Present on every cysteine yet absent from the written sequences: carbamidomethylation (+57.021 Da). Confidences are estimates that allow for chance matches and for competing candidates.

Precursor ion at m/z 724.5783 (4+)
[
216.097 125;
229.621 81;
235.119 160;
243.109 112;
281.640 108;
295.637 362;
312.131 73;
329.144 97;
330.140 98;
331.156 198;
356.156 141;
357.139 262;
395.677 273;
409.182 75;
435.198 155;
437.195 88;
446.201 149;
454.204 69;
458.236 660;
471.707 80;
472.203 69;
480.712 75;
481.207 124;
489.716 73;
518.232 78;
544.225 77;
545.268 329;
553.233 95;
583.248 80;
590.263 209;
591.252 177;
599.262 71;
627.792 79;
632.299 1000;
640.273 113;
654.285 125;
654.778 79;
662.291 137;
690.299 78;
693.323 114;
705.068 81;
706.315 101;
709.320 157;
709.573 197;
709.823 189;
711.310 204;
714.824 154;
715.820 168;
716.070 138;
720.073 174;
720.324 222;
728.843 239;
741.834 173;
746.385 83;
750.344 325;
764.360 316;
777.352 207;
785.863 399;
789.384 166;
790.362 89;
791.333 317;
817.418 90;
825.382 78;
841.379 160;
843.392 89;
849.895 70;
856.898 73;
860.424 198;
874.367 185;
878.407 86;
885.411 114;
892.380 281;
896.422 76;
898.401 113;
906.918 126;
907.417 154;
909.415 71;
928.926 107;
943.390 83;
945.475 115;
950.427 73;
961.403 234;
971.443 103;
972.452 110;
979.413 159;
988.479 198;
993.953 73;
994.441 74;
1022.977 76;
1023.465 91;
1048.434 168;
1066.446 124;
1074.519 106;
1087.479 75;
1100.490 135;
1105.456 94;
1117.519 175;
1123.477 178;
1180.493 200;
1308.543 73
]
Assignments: 458.24 y4; 229.62 y4 2+; 545.27 y5; 632.30 y6; 789.38 y7; 860.42 y8; 988.48 y9; 1117.52 y10; 627.79 y11 2+; 714.82 y13 2+; 750.34 y14 2+; 785.86 y15 2+; 849.90 y16 2+; 878.41 y17 2+; 906.92 y18 2+; 950.43 y19 2+; 993.95 y20 2+; 841.38 y25 3+; 216.10 b2; 909.42 b9; 599.26 b13 2+; 843.39 y8-NH3; 971.44 y9-NH3; 1100.49 y10-NH3; 706.32 y13-NH3 2+; 741.83 y14-NH3 2+; 777.35 y15-NH3 2+; 898.40 y18-NH3 2+; 356.16 b4-H2O; 357.14 b4-NH3; 590.26 b6-H2O; 591.25 b6-NH3; 295.64 b6-H2O 2+; 662.29 b7-NH3; 331.16 b7-H2O 2+; 791.33 b8-NH3; 395.68 b8-H2O 2+; 892.38 b9-NH3; 446.20 b9-H2O 2+; 979.41 b10-NH3; 489.72 b10-H2O 2+; 1066.45 b11-NH3; 1123.48 b12-NH3; 1180.49 b13-NH3; 1308.54 b14-NH3; 654.29 b14-H2O 2+; 654.78 b14-NH3 2+; 690.30 b15-NH3 2+; 720.07 precursor-H2O 4+; 720.32 precursor-NH3 4+; 235.12 int PH; 243.11 int GGQ; 312.13 int SSH; 329.14 int EQA; 330.14 int SGGQ; 435.20 int PHAE; 907.42 y18 2+ iso1; 972.45 y9-NH3 iso1
Suggested sequence: QSGTPHAETSSGGQAASSHEQAR(+0.98)SSPGER
Assignment confidence: 90%
Lower-ranked matches: none close
Calculated monoisotopic mass: 2894.2775 Da | Precursor mass error: +2.3 ppm | Matched intensity: 68% | Bond coverage: 18 of 28 | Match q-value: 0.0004 | Protein match: Filaggrin (FLG, P20930) | Neutral mass: 2894.284 Da | Order taken from the database: Q1-S2, G3-T4, P5-T9, P26-R29

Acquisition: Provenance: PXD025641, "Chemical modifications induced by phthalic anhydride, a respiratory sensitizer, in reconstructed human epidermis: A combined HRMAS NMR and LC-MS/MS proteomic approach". The specimen is from Homo sapiens. Experimental condition: material: reconstructed human epidermis; treatment: phthalic anhydride (13C). For digestion, trypsin was used. Which instrument? Q Exactive HF.